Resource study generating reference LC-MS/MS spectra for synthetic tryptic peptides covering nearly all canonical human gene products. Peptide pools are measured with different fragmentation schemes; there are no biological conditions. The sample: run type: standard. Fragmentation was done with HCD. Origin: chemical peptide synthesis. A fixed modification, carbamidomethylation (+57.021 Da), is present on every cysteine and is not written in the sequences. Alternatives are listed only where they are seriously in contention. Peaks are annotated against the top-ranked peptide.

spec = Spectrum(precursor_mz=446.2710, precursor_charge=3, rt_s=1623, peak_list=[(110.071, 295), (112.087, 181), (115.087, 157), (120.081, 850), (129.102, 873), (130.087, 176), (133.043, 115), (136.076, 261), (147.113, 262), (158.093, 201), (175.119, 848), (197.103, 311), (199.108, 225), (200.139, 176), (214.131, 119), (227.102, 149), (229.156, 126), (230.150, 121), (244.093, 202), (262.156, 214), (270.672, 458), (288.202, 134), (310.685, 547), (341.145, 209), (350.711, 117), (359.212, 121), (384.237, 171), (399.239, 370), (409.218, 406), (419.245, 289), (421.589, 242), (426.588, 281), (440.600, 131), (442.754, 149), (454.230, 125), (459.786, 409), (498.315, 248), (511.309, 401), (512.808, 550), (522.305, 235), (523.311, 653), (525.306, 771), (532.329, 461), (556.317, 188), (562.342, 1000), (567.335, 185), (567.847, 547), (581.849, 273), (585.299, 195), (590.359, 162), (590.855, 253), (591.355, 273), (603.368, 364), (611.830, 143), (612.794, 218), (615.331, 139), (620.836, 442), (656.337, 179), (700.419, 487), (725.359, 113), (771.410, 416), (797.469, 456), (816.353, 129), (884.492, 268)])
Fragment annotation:
| m/z | ion |
|---|---|
| 175.119 | y1 |
| 288.202 | y2 |
| 419.245 | y3 |
| 532.329 | y4 |
| 603.368 | y5 |
| 700.419 | y6 |
| 350.711 | y6²⁺ |
| 797.469 | y7 |
| 399.239 | y7²⁺ |
| 512.808 | y9²⁺ |
| 562.342 | y10²⁺ |
| 214.131 | b2 |
| 384.237 | b4 |
| 270.672 | b5²⁺ |
| 459.786 | b9²⁺ |
| 525.306 | b10²⁺ |
| 581.849 | b11²⁺ |
| 158.093 | y1-NH3 |
| 197.103 | b2-NH3 |
| 523.311 | b5-NH3 |
| 262.156 | b5-NH3²⁺ |
| 310.685 | b6-NH3²⁺ |
| 359.212 | b7-NH3²⁺ |
| 440.600 | precursor-NH3³⁺ |
| 112.087 | imm. R-NH3 |
Likeliest peptide: GRVARPPALMLR
Estimated confidence: 99%
Also possible: none close
PTMs: none
Elemental formula: C58H105N21O13S
Precursor error: -0.7 ppm
Intensity explained: 49%
Backbone bonds with an ion: 10 of 11
Precursor neutral mass: 1335.791 Da
Order not fixed by the main ion series: G1-R2